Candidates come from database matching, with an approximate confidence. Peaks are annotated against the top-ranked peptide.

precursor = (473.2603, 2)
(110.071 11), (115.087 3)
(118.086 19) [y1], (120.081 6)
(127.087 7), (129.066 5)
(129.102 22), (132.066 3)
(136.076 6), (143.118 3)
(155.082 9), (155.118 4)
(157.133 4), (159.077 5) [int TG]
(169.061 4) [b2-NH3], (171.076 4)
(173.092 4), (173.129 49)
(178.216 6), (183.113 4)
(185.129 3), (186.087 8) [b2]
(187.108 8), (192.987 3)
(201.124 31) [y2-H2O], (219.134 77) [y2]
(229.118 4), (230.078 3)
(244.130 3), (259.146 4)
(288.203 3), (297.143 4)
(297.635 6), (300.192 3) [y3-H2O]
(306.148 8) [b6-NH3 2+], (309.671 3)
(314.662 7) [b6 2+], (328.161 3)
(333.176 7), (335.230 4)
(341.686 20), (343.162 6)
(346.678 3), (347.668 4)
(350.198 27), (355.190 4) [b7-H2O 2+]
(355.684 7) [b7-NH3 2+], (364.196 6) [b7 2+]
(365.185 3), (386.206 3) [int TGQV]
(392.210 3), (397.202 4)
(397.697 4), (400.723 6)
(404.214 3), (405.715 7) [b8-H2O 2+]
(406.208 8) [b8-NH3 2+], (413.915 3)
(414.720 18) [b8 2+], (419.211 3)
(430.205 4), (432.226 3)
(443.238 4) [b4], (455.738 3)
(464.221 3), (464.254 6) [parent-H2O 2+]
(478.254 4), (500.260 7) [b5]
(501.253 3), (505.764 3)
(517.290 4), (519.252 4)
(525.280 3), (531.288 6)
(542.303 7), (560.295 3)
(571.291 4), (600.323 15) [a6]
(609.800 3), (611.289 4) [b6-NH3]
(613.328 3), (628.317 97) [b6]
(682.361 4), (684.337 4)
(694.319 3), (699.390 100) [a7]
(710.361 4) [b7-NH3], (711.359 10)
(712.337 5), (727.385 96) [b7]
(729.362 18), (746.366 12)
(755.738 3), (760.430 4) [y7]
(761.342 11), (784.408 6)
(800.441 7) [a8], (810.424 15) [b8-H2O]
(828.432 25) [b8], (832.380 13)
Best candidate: GQRTGQVTV (0.99)
PTMs: none | Formula: C38H68N14O14 | Calculated mass: 944.5039 Da | Error: +2.2 ppm | Cleavages seen: 6 of 8 | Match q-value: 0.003 | Organism: Homo sapiens | Measured neutral mass: 944.506 Da | Stretches of unproven order: G1-Q2, R3-T4

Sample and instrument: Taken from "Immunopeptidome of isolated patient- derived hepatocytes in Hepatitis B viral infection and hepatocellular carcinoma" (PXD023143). Species of origin: Homo sapiens. The sample: extract: HLA-I bound peptides (immunoprecipitation). The peptides under study were measured in the absence of a protease digestion step. Note that the data were acquired on Orbitrap Fusion Lumos with HCD fragmentation.